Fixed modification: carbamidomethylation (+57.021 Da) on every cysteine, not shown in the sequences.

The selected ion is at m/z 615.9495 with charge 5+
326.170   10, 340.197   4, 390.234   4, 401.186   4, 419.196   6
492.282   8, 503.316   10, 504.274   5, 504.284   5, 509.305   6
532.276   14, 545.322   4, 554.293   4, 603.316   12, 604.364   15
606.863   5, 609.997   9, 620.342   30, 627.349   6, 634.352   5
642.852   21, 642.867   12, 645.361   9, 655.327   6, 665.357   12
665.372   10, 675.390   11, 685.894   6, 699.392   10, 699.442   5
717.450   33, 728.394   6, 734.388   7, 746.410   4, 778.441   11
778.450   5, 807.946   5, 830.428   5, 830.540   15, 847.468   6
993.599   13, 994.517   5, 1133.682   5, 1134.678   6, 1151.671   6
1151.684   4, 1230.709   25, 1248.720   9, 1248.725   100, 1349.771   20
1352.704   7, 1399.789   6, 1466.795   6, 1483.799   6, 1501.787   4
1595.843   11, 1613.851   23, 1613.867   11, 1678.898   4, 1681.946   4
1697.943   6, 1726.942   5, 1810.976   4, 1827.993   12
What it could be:
  KSIYQPNKPIDISELTPGTYILTIKDK - 99%
Molecular formula: C141H231N33O43
Monoisotopic mass: 3074.6904 Da
Error: +6.7 ppm
Share of listed intensity explained: 57%
Species: Chryseobacterium nematophagum
Observed mass: 3074.711 Da
Stretches of unproven order: K1-Y4, P6-D11, S13-E14, G18-T19, K25-K27
Ions assigned:
326.170   10 [internal PID], 340.197   4 [internal PNK], 390.234   4 [y3], 401.186   4 [?], 419.196   6 [?]
492.282   8 [b4], 503.316   10 [y4], 504.274   5 [?], 504.284   5 [?], 509.305   6 [?]
532.276   14 [internal PGTYI], 545.322   4 [?], 554.293   4 [?], 603.316   12 [b5-NH3], 604.364   15 [y5]
606.863   5 [?], 609.997   9 [b16+++], 620.342   30 [b5], 627.349   6 [?], 634.352   5 [?]
642.852   21 [b11++], 642.867   12 [?], 645.361   9 [internal PGTYIL], 655.327   6 [internal PIDISE], 665.357   12 [internal PNKPID]
665.372   10 [?], 675.390   11 [y12++], 685.894   6 [?], 699.392   10 [b12++], 699.442   5 [y6-H2O]
717.450   33 [y6], 728.394   6 [?], 734.388   7 [b13-NH3++], 746.410   4 [?], 778.441   11 [?]
778.450   5 [?], 807.946   5 [?], 830.428   5 [?], 830.540   15 [y7], 847.468   6 [?]
993.599   13 [y8], 994.517   5 [?], 1133.682   5 [?], 1134.678   6 [?], 1151.671   6 [y10]
1151.684   4 [?], 1230.709   25 [y11-H2O], 1248.720   9 [y11], 1248.725   100 [?], 1349.771   20 [y12]
1352.704   7 [?], 1399.789   6 [?], 1466.795   6 [b13-H2O], 1483.799   6 [?], 1501.787   4 [?]
1595.843   11 [b14-H2O], 1613.851   23 [b14], 1613.867   11 [?], 1678.898   4 [?], 1681.946   4 [?]
1697.943   6 [?], 1726.942   5 [b15], 1810.976   4 [b16-NH3], 1827.993   12 [b16]

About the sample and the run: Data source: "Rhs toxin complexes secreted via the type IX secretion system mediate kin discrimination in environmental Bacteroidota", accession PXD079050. The origin of the sample is Chryseobacterium nematophagum. Sample details: material: culture supernatant (secreted proteins); genotype: wild type; time: overnight culture; extract: TCA precipitation. Cleaved with trypsin. Instrument = timsTOF HT.